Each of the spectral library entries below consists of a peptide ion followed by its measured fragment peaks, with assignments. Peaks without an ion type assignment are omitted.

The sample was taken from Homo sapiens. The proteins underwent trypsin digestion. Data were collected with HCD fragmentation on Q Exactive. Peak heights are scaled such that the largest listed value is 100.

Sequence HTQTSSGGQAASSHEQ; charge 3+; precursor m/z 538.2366
101.0711 26 immonium Q
102.0547 4 immonium E
110.0714 100 immonium H
115.0502 25 internal GG
115.0867 24 internal AA-CO
117.0658 5 internal SG-CO
129.0658 23 y(1)-H2O
130.0495 8 y(1)-NH3
143.0813 8 internal AA
145.0605 11 internal SG
147.0762 13 y(1)
159.0755 4 internal AS
186.0871 30 internal GQ
200.1028 3 internal QA
202.0820 9 internal SGG
221.1023 3 b(2)-H2O
225.0980 13 internal SH
239.1142 22 b(2)
243.1085 15 internal GGQ
258.1078 10 y(2)-H2O
267.1079 14 internal HE
269.1232 9 b(5)-H2O^2+
294.1195 9 y(5)^2+
312.1289 12 internal SSH
312.6394 3 b(6)-H2O^2+
330.1412 4 internal SGGQ
341.1501 25 b(7)-H2O^2+
354.1405 5 internal SHE
356.1542 4 y(7)-H2O^2+
367.1708 4 b(3)
369.6620 4 b(8)-H2O^2+
378.6689 15 b(8)^2+
383.1683 13 internal ASSH
413.1774 24 y(3)
420.1844 9 y(8)-H2O^2+
441.1716 16 internal SSHE
442.6978 4 b(9)^2+
450.2096 10 b(4)-H2O
468.2211 11 b(4)
500.2129 20 y(4)
555.2534 16 b(5)
587.2416 48 y(5)
624.2776 16 b(6)-H2O
640.2637 9 y(6)-H2O
642.2781 10 b(6)
658.2810 51 y(6)
681.2979 5 b(7)-H2O
699.3047 13 b(7)
711.3085 4 y(7)-H2O
729.3162 40 y(7)
756.3267 18 b(8)
840.3431 3 y(8)-NH3
884.3844 20 b(9)
955.4145 3 b(10)
Est. probability: 0.99

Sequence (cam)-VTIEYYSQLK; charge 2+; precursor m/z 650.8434
101.0711 4 immonium Q
102.0550 2 immonium E
129.1023 100 a(1)
130.0863 4 y(1)-NH3
136.0759 10 immonium Y
147.1129 8 y(1)
187.1443 5 internal TI-CO
197.1286 2 internal TI-H2O
214.1556 2 internal QL-CO
215.1389 4 internal TI
216.0983 5 internal SQ
230.1499 15 a(2)
240.1344 26 b(2)-H2O
242.1504 1 internal QL
243.1336 4 internal IE
258.1448 15 b(2)
260.1975 4 y(2)
293.1139 2 internal EY
299.1386 2 internal YY-CO
327.1324 2 internal YY
353.2191 8 b(3)-H2O
370.2462 2 y(3)-H2O
371.2290 4 b(3)
379.1624 2 internal YSQ
388.2586 2 y(3)
406.1971 2 internal IEY
475.2871 8 y(4)
492.2472 1 internal YSQL
500.2722 2 b(4)
638.3524 4 y(5)
801.4156 9 y(6)
912.4548 1 y(7)-H2O
930.4585 14 y(7)
1043.5376 16 y(8)
1144.5845 7 y(9)
1154.5691 2 b(9)
Est. probability: 0.85